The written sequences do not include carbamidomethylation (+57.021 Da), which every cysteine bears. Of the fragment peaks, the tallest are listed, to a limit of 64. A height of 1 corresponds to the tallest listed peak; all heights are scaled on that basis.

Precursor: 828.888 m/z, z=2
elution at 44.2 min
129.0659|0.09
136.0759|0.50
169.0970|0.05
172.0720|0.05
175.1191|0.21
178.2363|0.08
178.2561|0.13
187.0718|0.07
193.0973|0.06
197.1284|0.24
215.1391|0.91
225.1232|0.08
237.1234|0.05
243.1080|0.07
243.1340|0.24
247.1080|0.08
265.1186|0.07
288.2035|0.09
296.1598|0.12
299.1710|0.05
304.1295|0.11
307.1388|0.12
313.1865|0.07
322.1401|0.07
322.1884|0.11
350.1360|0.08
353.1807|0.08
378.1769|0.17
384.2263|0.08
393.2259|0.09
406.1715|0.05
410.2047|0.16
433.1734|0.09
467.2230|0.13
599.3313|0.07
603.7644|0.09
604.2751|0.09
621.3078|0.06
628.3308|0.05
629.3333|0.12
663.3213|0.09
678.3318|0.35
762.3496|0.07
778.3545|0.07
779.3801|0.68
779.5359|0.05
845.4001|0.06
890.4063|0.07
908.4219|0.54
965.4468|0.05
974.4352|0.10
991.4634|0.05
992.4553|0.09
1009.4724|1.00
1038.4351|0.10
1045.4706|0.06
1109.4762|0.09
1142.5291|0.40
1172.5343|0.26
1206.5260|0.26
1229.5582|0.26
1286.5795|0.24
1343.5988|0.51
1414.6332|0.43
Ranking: {"EIAGGGYTETGNNAFR": 0.99}
Bond coverage: 13 of 15
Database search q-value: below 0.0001
Measured neutral mass: 1655.761 Da
Residues the ladder does not order: E1-I2
Identified fragments: {"y1": 175.1191, "y2": 322.1884, "y3": 393.2259, "y5": 621.3078, "y6": 678.3318, "y7": 779.3801, "y8": 908.4219, "y9": 1009.4724, "y10": 1172.5343, "y11": 1229.5582, "y12": 1286.5795, "y13": 1343.5988, "y14": 1414.6332, "b2": 243.1340, "y7-NH3": 762.3496, "y8-H2O": 890.4063, "y9-H2O": 991.4634, "b2-H2O": 225.1232, "b3-H2O": 296.1598, "b4-H2O": 353.1807, "b5-H2O": 410.2047, "b6-H2O": 467.2230, "a2": 215.1391, "AG internal": 129.0659, "GN internal": 172.0720, "YT-CO internal": 237.1234, "AGGG internal": 243.1080, "YT-H2O internal": 247.1080, "YT internal": 265.1186, "IAGG internal": 299.1710, "GYT-H2O internal": 304.1295, "GYT internal": 322.1401, "immonium Y": 136.0759}
Probably mixed in: EGYTPAEMDQVM(+15.99)NR [z=2] - b2 187.0718, b3 350.1360, y5 663.3213, y6 778.3545, y8 1038.4351, y9 1109.4762, y10 1206.5260

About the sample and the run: Sample organism: Moorella thermoacetica ATCC 39073. The sample: strain: ATCC 39073. Enzymatic digestion was performed using trypsin. Run on Orbitrap Fusion Lumos, fragmented with HCD.